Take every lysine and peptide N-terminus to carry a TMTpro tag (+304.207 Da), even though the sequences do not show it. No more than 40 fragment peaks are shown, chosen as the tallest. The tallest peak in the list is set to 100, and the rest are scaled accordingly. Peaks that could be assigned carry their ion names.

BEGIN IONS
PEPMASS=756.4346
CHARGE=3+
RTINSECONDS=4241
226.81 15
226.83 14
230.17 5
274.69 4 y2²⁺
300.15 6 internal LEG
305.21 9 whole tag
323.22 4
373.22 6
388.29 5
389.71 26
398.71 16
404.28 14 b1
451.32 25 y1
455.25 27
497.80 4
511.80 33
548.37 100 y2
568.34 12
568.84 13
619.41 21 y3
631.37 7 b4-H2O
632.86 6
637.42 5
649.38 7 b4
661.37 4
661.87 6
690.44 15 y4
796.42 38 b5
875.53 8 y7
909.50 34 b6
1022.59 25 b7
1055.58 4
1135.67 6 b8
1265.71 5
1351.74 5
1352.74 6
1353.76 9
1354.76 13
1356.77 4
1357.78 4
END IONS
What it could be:
1. VGSTM(+15.99)IILEGAGGAAAPK (confidence 0.99)
Mods: oxidation on M5
Chemical formula: C87[13C]14H173N21[15N]4O30S
Calculated mass: 2266.2852 Da
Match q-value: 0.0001
From protein: Dihydrolipoamide acetyltransferase component of pyruvate dehydrogenase complex (pdhC, Q6MPR6)
Protein positions: 186-203

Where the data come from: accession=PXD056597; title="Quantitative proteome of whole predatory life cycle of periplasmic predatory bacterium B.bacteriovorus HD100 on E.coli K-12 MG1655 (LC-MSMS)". Organism(s): Bdellovibrio bacteriovorus HD100. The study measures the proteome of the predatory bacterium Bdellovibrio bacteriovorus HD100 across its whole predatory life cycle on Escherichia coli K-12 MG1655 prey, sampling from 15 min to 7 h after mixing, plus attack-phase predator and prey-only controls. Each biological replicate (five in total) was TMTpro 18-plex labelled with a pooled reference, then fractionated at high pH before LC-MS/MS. Recorded for this sample: strain: HD100 and K-12 MG1655; material: cell pellet; genotype: wild type; medium: Ca/HEPES buffer. Proteins were digested with trypsin. The instrument used was Orbitrap Fusion Lumos.